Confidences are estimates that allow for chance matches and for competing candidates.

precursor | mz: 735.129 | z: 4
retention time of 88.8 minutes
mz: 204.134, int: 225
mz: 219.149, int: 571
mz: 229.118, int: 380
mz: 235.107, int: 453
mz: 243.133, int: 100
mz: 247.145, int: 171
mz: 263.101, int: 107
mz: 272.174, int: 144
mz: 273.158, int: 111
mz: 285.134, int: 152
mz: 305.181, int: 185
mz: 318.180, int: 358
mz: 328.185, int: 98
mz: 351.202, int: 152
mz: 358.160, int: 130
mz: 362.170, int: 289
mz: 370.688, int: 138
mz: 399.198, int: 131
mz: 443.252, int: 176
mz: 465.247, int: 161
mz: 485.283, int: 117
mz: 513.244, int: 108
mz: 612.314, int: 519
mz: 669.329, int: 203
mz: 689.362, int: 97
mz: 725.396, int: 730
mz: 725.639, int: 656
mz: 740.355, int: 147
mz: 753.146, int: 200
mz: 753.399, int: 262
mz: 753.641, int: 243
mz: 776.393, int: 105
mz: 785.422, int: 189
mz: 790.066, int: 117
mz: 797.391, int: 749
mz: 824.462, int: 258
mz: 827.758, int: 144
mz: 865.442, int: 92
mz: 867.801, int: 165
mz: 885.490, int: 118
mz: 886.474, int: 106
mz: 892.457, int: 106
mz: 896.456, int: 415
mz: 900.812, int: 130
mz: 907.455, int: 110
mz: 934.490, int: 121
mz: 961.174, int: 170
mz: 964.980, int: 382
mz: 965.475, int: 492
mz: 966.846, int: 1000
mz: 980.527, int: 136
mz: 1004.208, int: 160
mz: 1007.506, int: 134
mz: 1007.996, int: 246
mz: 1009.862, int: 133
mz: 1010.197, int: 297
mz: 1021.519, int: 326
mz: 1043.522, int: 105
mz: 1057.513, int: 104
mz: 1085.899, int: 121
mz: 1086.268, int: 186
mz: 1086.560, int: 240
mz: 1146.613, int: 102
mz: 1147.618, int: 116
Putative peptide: HFIDVGAGVIDEDYRGNVGVVLFNFGK
Match confidence: very high, 99%
Modifications: none
Matched intensity: 40%
Cleavages seen: 16 of 26
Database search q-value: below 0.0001
Observed mass: 2936.487 Da
Stretches of unproven order: H1-F2, I3-D4, E12-D13, Y14-G19, L22-F23, G26-K27
Labelled peaks:
| m/z | ion |
|---|---|
| 204.134 | y2 |
| 285.134 | b2 |
| 328.185 | int(IDV) |
| 351.202 | y3 |
| 358.160 | int(IDE) |
| 370.688 | b7++ |
| 399.198 | b8++ |
| 465.247 | y4 |
| 513.244 | b4 |
| 612.314 | b5 |
| 669.329 | b6 |
| 725.396 | y6 |
| 785.422 | y14++ |
| 797.391 | b8 |
| 824.462 | y7 |
| 896.456 | b9 |
| 907.455 | y16++ |
| 964.980 | y17++ |
| 965.475 | y17++ M+1 |
| 1007.996 | b19++ |
| 1021.519 | y18++ |
| 1057.513 | b20++ |

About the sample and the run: Biological source: Homo sapiens. The sample: strain: HEK293; material: cell lysate; extract: GFP-Trap affinity pull-down. The sample was digested using trypsin. Which instrument and fragmentation? Q Exactive HF-X and HCD.